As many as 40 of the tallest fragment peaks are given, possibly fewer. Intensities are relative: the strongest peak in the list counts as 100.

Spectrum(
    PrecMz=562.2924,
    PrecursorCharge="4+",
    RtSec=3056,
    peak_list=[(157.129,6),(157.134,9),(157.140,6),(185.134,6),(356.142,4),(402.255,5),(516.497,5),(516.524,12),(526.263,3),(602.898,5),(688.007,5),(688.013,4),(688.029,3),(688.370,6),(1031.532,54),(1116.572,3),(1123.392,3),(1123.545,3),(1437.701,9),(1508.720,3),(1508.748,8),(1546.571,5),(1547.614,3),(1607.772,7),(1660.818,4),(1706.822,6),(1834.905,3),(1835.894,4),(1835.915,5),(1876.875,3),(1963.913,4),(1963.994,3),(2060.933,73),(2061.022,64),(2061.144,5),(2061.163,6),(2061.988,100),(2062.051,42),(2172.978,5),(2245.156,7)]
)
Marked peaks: 402.255 is y3 +ARR, 1116.572 is y9, 1437.701 is y12 +ASY, 1508.748 is y13 +A, 1835.915 is y16 +EVV, 2062.051 is y18 +PE, 1031.532 is y18^2, 688.013 is y18^3, 157.134 is a2, 356.142 is PEE internal
Suggested sequence: ALPEEVVAASYQVSREDARR
Probability correct: 0.90
Mods: none | Formula: C95H156N30O33 | Monoisotopic mass: 2245.1451 Da | Precursor error: -2.1 ppm | Share of listed intensity explained: 28% | Cleavages seen: 6 of 19 | Neutral mass: 2245.140 Da

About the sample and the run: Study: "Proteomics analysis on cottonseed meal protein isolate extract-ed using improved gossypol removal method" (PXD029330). The biological source of the sample is Gossypium hirsutum. Sample details: material: cottonseed meal protein isolate; treatment: gossypol removal (phosphoric acid in ethanol). Cleaved with trypsin. Spectra from TripleTOF 6600.